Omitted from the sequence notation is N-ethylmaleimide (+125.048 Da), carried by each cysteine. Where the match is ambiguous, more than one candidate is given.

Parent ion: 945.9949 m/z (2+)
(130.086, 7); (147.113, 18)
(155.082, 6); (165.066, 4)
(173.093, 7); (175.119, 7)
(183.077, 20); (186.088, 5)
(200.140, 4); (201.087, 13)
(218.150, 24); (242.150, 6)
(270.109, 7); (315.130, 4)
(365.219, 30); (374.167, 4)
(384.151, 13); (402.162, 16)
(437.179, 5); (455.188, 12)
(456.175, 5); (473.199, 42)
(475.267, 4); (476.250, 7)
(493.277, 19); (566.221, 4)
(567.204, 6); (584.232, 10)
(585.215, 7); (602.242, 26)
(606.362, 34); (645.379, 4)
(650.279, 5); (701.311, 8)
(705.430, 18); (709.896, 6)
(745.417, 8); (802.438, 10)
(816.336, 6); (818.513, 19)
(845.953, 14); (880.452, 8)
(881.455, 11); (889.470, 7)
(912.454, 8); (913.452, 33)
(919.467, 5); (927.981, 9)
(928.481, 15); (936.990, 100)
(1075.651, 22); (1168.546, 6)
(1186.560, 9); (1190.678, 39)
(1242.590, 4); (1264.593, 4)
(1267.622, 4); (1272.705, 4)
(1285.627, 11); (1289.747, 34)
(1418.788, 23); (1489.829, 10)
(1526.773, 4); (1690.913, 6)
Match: [Acetyl]-ASSNAEVDEKLVLQFAK (80%)
Peak annotations: y1 at 147.113; y2 at 218.150; y3 at 365.219; y4 at 493.277; y5 at 606.362; y6 at 705.430; y7 at 818.513; y9 at 1075.651; y10 at 1190.678; y11 at 1289.747; y11^2 at 645.379; y12 at 1418.788; y12^2 at 709.896; y13 at 1489.829; y13^2 at 745.417; y14^2 at 802.438; y15 at 1690.913; y15^2 at 845.953; y16^2 at 889.470; b2 at 201.087; b4 at 402.162; b5 at 473.199; b6 at 602.242; b7 at 701.311; b8 at 816.336; b11 at 1186.560; b12 at 1285.627; b14 at 1526.773; y1-NH3 at 130.086; y2-H2O at 200.140; y4-H2O at 475.267; y4-NH3 at 476.250; b2-H2O at 183.077; b3-H2O at 270.109; b4-H2O at 384.151; b5-H2O at 455.188; b5-NH3 at 456.175; b6-H2O at 584.232; b6-NH3 at 585.215; b11-H2O at 1168.546; b12-H2O at 1267.622; a2 at 173.093; a4 at 374.167; p-H2O^2 at 936.990; internal NA at 186.088; internal LQ at 242.150; internal NAE at 315.130

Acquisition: Sample organism: Drosophila melanogaster. Recorded for this sample: strain: S2R+; material: cells; genotype: control knockdown (lacZ dsRNA). Peptides were generated by digestion with trypsin. Recorded with HCD fragmentation (instrument: Q Exactive Plus).